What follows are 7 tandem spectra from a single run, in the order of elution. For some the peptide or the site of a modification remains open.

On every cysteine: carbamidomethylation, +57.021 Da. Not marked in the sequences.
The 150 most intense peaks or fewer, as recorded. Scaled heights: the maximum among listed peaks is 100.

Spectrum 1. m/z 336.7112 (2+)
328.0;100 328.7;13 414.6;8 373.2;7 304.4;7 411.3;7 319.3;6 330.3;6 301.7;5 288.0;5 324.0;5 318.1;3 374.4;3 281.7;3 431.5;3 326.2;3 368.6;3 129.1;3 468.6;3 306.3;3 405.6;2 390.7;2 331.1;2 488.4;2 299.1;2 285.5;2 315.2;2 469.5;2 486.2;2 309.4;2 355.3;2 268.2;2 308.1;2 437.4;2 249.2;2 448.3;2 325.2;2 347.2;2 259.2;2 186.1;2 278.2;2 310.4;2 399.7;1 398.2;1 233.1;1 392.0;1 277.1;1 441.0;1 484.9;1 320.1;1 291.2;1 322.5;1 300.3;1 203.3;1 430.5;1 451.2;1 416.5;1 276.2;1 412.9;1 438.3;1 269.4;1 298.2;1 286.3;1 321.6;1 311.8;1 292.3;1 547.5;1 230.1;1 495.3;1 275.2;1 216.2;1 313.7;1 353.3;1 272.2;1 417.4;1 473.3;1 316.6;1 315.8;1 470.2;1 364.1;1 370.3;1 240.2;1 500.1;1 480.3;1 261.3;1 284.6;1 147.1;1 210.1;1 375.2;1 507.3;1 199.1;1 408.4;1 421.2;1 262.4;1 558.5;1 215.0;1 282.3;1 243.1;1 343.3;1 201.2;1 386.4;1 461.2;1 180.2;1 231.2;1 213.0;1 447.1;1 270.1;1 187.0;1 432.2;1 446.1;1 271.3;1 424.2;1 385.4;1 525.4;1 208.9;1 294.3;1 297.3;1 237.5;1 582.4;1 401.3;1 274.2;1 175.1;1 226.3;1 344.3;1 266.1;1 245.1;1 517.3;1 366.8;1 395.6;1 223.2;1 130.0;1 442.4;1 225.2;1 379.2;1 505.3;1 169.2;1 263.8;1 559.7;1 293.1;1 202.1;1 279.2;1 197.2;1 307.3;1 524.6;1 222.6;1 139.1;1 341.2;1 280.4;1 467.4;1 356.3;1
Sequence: unassigned

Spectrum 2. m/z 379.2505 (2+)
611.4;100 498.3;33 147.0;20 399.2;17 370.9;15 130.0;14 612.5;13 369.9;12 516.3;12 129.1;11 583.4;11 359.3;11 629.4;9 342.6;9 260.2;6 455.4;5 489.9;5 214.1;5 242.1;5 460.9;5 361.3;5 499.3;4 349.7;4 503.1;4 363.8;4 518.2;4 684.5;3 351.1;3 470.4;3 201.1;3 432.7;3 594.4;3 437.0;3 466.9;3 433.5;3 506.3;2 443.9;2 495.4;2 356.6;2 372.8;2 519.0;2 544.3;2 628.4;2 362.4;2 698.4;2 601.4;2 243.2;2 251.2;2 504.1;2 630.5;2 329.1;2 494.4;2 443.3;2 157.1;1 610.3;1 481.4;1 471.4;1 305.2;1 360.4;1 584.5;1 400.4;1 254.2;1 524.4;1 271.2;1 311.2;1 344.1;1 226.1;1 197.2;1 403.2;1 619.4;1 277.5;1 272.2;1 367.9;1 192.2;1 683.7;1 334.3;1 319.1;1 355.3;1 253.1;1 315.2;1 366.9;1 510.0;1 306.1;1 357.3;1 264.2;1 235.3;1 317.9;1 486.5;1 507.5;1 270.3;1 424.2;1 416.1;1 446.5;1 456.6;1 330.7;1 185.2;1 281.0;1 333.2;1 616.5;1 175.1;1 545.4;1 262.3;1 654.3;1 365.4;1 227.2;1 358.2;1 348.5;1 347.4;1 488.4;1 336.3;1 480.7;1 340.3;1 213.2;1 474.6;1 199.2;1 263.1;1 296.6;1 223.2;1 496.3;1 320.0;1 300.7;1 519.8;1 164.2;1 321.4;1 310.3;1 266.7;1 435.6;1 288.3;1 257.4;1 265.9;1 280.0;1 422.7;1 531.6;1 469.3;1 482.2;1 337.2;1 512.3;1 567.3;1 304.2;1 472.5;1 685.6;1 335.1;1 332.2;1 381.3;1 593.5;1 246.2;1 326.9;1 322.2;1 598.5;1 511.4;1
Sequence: KAQAVIK (uncertain)
Fragment matches: y1-H2O 129.1, y1-NH3 130.0, y1 147.0, y2-H2O 242.1, y2 260.2, y3 359.3, y3+i 360.4, b4 399.2, b5 498.3, b5+i 499.3, a6 583.4, b6-NH3 594.4, b6 611.4, b6+i 612.5, y6 629.4, y6+i 630.5

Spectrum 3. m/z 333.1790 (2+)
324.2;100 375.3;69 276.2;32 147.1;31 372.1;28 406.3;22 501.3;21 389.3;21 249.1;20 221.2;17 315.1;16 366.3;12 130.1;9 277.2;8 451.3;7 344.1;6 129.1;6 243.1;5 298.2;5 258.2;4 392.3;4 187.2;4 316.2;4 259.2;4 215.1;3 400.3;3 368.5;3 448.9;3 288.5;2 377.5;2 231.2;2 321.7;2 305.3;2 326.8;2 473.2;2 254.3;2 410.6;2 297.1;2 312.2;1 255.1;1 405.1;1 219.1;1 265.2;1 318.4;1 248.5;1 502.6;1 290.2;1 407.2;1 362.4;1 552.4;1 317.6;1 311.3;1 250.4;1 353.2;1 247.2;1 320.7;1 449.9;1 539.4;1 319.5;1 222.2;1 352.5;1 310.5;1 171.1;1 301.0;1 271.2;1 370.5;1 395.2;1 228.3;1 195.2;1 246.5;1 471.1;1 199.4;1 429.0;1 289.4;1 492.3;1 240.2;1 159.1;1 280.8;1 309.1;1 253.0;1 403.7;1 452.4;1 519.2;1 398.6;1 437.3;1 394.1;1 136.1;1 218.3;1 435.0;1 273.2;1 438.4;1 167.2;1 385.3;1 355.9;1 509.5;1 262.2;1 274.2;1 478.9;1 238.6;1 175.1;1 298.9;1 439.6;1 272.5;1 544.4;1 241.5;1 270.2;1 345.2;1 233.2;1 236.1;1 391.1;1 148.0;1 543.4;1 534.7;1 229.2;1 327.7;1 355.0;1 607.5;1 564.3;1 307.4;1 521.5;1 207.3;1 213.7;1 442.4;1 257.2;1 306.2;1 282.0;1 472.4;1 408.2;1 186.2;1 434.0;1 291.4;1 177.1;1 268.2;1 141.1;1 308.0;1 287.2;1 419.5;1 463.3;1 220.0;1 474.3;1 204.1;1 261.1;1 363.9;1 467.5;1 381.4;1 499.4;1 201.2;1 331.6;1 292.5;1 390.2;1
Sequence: none found

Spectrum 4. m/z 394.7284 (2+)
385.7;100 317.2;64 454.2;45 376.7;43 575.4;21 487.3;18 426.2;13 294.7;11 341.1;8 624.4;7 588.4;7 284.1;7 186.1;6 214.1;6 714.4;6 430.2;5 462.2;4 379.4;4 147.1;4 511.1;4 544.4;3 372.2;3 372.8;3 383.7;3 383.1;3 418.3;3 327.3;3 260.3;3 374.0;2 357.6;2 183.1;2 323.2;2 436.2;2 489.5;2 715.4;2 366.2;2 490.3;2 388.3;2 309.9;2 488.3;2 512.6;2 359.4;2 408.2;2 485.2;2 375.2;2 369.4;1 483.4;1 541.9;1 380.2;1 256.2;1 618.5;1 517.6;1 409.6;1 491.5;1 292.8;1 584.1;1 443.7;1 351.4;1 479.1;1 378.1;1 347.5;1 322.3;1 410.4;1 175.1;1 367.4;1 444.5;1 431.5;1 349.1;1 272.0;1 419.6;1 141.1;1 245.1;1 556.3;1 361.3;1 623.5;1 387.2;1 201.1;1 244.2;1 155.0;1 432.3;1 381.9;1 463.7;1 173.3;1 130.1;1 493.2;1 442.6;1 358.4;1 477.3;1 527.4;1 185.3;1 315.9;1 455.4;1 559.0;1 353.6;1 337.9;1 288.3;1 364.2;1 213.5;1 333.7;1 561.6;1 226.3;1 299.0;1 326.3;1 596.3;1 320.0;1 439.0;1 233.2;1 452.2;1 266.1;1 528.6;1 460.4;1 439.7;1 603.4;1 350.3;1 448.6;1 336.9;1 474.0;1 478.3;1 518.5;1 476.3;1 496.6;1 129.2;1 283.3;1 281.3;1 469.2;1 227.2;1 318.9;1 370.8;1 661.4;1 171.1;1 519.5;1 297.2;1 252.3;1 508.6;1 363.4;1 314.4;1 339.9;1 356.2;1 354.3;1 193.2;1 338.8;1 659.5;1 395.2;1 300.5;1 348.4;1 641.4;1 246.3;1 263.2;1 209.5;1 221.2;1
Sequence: EATGLGLK (probable)
Fragment matches: y1 147.1, b2-H2O 183.1, y2 260.3, b3-H2O 284.1, y6^2 294.7, y3 317.2, b4-H2O 341.1, prec-H2O^2 385.7, y4 430.2, b5-H2O 454.2, y5 487.3, y5+i 488.3, b6-H2O 511.1, y6 588.4, b7-H2O 624.4

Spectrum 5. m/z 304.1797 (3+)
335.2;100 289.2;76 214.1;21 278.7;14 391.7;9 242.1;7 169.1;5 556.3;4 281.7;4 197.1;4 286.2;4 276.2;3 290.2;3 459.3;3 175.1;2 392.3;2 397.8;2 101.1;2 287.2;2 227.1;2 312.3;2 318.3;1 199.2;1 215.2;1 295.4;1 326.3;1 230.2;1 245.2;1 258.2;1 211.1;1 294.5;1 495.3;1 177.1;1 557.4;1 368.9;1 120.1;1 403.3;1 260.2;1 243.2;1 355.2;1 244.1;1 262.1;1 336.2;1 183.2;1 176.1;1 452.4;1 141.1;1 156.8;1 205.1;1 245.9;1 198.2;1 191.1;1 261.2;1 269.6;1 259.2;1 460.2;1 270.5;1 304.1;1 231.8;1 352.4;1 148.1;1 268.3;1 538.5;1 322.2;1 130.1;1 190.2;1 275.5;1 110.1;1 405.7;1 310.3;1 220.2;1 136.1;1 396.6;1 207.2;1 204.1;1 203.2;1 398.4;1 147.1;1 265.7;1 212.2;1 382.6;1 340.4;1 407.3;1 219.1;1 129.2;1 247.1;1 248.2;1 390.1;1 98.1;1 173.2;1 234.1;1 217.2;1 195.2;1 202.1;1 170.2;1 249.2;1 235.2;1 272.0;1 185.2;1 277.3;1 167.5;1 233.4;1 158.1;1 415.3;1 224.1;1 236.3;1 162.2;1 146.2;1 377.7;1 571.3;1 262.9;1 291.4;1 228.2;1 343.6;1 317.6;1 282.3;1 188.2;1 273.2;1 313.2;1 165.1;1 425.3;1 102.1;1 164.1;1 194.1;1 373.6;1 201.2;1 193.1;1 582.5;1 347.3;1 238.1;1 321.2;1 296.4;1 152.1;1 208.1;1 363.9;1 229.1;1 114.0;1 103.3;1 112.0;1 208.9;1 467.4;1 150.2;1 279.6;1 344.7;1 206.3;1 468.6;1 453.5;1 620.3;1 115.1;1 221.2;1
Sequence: AGILHMLR (favoured)
Fragment matches: a2 101.1, b4-H2O^2 169.1, y1 175.1, a3 214.1, b3 242.1, y4^2 278.7, y5^2 335.2, y6^2 391.7, y4 556.3, y4+i 557.4

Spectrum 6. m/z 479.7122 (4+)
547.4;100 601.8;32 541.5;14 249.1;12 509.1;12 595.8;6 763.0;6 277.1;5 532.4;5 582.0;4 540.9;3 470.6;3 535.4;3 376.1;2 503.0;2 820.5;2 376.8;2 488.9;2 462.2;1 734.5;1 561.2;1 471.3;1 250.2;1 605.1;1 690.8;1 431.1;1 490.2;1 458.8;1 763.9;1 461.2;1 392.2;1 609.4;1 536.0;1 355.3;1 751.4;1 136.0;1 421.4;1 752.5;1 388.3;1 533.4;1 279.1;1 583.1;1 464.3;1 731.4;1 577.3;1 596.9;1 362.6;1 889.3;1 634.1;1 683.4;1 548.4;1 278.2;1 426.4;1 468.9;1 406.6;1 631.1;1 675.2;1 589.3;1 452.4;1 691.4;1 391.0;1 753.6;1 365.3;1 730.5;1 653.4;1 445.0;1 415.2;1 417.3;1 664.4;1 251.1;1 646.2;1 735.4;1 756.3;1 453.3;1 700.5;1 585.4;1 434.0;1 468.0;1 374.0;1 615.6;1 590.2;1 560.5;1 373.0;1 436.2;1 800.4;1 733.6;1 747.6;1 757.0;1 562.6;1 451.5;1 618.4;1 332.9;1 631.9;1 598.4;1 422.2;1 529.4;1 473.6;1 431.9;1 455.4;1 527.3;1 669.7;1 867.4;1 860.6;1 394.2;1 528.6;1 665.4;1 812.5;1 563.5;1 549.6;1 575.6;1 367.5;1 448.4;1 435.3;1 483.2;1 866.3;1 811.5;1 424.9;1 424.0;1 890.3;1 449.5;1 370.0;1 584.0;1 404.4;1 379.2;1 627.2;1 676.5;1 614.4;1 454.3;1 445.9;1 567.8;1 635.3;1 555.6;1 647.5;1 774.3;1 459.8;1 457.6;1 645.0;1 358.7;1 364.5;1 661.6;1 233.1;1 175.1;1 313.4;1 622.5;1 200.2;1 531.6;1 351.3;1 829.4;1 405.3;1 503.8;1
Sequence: none found

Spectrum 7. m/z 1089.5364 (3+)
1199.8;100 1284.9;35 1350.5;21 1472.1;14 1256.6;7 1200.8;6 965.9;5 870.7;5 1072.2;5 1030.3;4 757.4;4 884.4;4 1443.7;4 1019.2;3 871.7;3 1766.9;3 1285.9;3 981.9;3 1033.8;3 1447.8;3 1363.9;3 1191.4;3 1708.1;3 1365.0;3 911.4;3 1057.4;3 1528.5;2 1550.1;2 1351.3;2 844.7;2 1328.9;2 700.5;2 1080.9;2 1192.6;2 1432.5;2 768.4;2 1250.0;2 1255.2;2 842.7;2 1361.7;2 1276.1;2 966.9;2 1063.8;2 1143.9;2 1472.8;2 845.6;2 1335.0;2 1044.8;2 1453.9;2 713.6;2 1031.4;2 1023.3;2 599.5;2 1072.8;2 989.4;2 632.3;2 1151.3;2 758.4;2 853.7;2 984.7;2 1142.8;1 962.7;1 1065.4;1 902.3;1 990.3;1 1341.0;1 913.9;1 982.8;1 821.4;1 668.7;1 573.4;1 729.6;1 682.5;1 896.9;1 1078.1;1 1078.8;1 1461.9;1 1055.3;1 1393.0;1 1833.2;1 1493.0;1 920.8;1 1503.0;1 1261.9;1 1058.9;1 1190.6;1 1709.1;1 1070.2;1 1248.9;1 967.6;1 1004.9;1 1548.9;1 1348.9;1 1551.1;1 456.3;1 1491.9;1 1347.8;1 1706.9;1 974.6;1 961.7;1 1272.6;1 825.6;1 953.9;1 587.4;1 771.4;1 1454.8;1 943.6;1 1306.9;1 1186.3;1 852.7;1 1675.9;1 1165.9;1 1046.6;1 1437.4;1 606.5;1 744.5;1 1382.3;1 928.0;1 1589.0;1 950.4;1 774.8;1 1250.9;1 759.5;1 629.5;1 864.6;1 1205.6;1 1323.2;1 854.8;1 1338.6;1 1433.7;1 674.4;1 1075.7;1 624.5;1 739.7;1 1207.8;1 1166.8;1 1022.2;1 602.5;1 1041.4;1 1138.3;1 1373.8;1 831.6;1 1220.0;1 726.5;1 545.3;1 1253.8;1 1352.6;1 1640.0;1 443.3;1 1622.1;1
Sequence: unidentified

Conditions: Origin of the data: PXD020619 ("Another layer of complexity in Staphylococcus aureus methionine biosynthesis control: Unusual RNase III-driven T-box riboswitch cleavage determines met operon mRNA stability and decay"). Sample source (organism): Staphylococcus aureus subsp. aureus str. Newman. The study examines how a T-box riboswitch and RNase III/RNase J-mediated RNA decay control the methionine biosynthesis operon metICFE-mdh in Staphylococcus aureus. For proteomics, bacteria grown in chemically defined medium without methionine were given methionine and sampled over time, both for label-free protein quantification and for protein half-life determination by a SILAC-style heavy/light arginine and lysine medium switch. The sample: strain: Newman; material: cells; medium: chemically defined medium without methionine; treatment: methionine addition after methionine deprivation; dose: 10 mM methionine; time: 240 min after methionine addition; method: Orbitrap Elite, label-free. Digestion protease: trypsin. Peptide fragmentation: CID. Fragment masses are of low resolution, good to about 0.5 m/z.